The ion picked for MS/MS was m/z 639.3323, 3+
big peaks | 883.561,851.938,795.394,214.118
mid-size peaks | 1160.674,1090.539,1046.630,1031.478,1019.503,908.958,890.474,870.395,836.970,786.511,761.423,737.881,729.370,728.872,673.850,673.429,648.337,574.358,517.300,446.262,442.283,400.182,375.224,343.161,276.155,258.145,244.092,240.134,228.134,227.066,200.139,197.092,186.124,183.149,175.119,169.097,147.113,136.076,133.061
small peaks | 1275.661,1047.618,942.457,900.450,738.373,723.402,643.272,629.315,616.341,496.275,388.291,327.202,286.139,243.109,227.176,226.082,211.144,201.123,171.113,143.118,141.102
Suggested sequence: VNIDQAK[Carbamidomethyl]AEELMAAVEK - 90%
Mods: carbamidomethylation on K7
Calculated mass: 1914.9721 Da
Intensity explained: 56%
Measured neutral mass: 1914.975 Da
Order not fixed by the main ion series: none
Explained peaks: 147.11 y1 +K, 276.16 y2 +E, 375.22 y3 +V, 446.26 y4 +A, 517.30 y5 +A, 648.34 y6 +M, 761.42 y7 +L, 1019.50 y9 +EE, 1090.54 y10 +A, 1275.66 y11 +K[Carbamidomethyl], 673.85 y12^2 +A, 737.88 y13^2 +Q, 795.39 y14^2 +D, 851.94 y15^2 +I, 908.96 y16^2 +N, 214.12 b2 +VN, 327.20 b3 +I, 258.15 y2-H2O, 728.87 y13-H2O^2, 729.37 y13-NH3^2, 900.45 y16-NH3^2, 197.09 b2-NH3, 186.12 a2, 143.12 int AV-CO, 171.11 int AV, 200.14 int NI-CO, 228.13 int NI, 244.09 int DQ, 343.16 int NID

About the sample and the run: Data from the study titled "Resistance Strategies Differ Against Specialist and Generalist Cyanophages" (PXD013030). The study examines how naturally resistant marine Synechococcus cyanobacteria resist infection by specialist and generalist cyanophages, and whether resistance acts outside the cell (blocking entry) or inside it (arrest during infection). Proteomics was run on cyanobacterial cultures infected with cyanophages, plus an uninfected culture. Conditions of this sample: organism: Synechococcus; treatment: uninfected. The protein sample was treated with trypsin for digestion. Fragment spectra were generated by HCD and measured on Q Exactive.